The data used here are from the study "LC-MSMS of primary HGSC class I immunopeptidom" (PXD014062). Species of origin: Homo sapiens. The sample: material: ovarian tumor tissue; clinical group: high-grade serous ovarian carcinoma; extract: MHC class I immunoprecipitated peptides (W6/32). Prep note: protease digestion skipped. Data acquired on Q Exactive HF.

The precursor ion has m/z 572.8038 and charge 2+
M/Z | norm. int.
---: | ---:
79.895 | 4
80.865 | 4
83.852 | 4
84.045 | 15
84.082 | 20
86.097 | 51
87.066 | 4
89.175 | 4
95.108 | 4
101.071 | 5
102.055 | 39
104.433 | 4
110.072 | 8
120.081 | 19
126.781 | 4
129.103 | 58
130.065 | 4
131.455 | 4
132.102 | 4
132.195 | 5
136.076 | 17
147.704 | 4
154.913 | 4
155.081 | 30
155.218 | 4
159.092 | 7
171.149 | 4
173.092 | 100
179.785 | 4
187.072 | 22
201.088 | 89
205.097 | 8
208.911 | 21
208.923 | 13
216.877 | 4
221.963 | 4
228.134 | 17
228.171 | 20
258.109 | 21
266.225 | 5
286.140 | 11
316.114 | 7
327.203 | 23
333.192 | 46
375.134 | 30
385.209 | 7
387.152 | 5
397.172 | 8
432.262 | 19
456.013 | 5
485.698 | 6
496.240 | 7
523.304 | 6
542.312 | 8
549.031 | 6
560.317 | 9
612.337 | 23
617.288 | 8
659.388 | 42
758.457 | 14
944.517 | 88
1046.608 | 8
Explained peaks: 205.097 = y1+ +W, 333.192 = y2+ +K, 432.262 = y3+ +V, 560.317 = y4+ +Q, 659.388 = y5+ +V, 758.457 = y6+ +V, 944.517 = y8+ +GE, 201.088 = b2+ +AE, 258.109 = b3+ +G, 387.152 = b4+ +E, 542.312 = y4-H2O+, 173.092 = a2+, 187.072 = int(EG), 228.134 = int(VQ), 228.171 = int(VK), 286.140 = int(GEV), 316.114 = int(EGE), 327.203 = int(VVQ), 385.209 = int(GEVV), 84.045 = imm(E-H2O), 84.082 = imm(K-NH3), 101.071 = imm(Q), 102.055 = imm(E), 159.092 = imm(W)
Interpretation: AEGEVVQVKW
Match confidence: 0.99
Modifications: none
Elemental formula: C52H81N13O16
Precursor mass error: +0.5 ppm
Cleavages seen: 8 of 9
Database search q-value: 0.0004
Protein: Lysine-specific demethylase 4C (KDM4C, Q9H3R0)
Location: 938-947
Precursor neutral mass: 1143.593 Da
Order not fixed by the main ion series: A1-E2